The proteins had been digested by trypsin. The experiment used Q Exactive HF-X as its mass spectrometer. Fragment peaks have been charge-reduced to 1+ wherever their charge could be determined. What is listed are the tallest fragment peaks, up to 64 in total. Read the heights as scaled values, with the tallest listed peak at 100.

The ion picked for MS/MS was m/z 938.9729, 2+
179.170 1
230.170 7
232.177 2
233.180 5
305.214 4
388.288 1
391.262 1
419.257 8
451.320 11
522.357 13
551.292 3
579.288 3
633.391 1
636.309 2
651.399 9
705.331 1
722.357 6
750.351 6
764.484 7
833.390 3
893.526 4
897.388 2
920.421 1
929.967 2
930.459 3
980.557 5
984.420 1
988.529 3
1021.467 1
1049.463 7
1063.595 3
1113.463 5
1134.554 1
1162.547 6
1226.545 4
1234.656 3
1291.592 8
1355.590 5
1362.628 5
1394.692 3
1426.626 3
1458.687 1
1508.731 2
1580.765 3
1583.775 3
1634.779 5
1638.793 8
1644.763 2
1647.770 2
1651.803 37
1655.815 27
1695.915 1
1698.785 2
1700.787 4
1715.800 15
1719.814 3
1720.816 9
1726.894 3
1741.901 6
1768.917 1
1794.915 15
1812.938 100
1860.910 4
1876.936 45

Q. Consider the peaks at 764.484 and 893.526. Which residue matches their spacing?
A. That is a gap of 129.042, so it matches glutamate (E) (residue mass 129.043).

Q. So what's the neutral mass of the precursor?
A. 1875.931 Da = 2 × (m/z − 1.00728).

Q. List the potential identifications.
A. [+304.2071]-NC[+57.0215]GNM[+15.9949]SEIEAK[+304.2071]
How sure: confident
Other possibilities: none

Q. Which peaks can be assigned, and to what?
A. 1876.936 -> parent, 522.357 -> y2, 451.320 -> y1, 651.399 -> y3, 1291.592 -> b9-64, 419.257 -> b1, 1049.463 -> b7-64, 764.484 -> y4, 750.351 -> b4, 722.357 -> a4, 1162.547 -> b8-64, 1362.628 -> b10-64, 980.557 -> y6, 1113.463 -> b7, 1355.590 -> b9, 305.214 -> whole tag, 893.526 -> y5, 1226.545 -> b8, 1394.692 -> y10-64, 579.288 -> b2, 930.459 -> parent-17^2, 1063.595 -> y7-64, 1426.626 -> b10, 1234.656 -> y9-64, 833.390 -> b5-64, 551.292 -> a2, 929.967 -> parent-18^2, 636.309 -> b3, 897.388 -> b5, 391.262 -> a1, 920.421 -> b6-64, 984.420 -> b6, 1458.687 -> y10, 633.391 -> y3-18

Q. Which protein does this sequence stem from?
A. Talin-1 isoform X1 (TLN1, A0A9F2WIY9), residues 285 to 295.

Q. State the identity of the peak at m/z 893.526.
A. m/z 893.526 corresponds to y5, i.e. the last 5 residues (EIEAK), charge 1+.

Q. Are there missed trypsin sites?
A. None present.